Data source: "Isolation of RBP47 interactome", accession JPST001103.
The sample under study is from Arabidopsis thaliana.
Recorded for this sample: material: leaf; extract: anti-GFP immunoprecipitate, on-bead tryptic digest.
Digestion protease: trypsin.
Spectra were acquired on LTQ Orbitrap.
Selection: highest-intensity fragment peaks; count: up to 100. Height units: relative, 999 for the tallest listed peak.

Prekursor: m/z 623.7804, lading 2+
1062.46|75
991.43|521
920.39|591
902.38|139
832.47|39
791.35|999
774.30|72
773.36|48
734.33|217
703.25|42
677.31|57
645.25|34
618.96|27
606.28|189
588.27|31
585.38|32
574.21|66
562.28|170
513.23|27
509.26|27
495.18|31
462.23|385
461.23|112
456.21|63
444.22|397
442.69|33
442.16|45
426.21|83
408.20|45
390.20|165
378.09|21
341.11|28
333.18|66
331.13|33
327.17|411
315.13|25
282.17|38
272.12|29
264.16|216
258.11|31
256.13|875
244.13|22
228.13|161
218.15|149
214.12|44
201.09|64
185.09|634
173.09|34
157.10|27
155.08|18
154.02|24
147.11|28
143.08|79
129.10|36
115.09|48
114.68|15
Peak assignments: 147.11: y1 +K, 218.15: y2 +A, 333.18: y3 +D, 390.20: y4 +G, 461.23: y5 +A, 562.28: y6 +T, 677.31: y7 +D, 734.33: y8 +G, 791.35: y9 +G, 920.39: y10 +E, 991.43: y11 +A, 185.09: b2 +[Acetyl]-AA, 256.13: b3 +A, 327.17: b4 +A, 456.21: b5 +E, 513.23: b6 +G, 129.10: y1-H2O, 902.38: y10-H2O, 157.10: a2, 228.13: a3, 115.09: int. AA-CO, 143.08: int. AA, 155.08: int. TA-H2O, 173.09: int. TA, 201.09: int. AE, 214.12: int. AAA, 258.11: int. AEG, 272.12: int. AAE, 315.13: int. AEGG, 331.13: int. GGDT
Sequence: [Acetyl]-AAAAEGGDTAGDAK, probability 90%
Monoisotopic mass: 1245.5473 Da | Precursor neutral mass: 1245.546 Da | Stretches of unproven order: A1-A2